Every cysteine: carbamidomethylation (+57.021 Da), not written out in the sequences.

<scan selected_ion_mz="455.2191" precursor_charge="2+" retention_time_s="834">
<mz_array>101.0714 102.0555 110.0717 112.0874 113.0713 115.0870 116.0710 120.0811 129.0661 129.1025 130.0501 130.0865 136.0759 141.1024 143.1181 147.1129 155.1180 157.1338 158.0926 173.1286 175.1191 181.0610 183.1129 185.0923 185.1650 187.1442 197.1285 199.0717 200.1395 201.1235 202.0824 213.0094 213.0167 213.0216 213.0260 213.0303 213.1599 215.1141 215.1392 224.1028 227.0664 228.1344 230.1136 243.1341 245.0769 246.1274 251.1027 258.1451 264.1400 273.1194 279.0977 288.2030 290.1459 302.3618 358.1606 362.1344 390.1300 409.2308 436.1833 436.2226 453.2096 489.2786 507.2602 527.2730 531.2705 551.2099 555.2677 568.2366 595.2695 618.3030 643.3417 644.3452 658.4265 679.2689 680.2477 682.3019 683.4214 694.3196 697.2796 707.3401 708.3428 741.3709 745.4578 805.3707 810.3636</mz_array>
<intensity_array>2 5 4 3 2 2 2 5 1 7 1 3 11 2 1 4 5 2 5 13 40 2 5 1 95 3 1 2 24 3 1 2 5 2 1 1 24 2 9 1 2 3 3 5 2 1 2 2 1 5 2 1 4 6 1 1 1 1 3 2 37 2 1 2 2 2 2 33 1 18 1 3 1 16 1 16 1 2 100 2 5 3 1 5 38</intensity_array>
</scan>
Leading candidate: VLEDYDR
How sure: almost certain
Calculated monoisotopic mass: 908.4240 Da | Mass error: -0.3 ppm | Explained intensity: 68% | Bonds covered: 6 of 6 | Measured neutral mass: 908.424 Da | Stretches of unproven order: none
Explained peaks:
102.06  imm E
112.09  imm R-NH3
136.08  imm Y
158.09  y1-NH3
175.12  y1
185.17  a2
213.16  b2
215.14  int. LE-CO
227.07  int. ED-H2O
243.13  int. LE
245.08  int. ED
251.10  int. DY-CO
273.12  y2-NH3
279.10  int. DY
290.15  y2
358.16  int. LED
436.18  y3-NH3
453.21  y3
551.21  y4-NH3
568.24  y4
679.27  y5-H2O
680.25  y5-NH3
697.28  y5
810.36  y6

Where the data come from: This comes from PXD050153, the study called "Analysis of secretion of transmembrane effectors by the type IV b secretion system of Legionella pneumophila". Sample species: Legionella pneumophila. The protease used was trypsin. Run on Q Exactive, fragmented with HCD.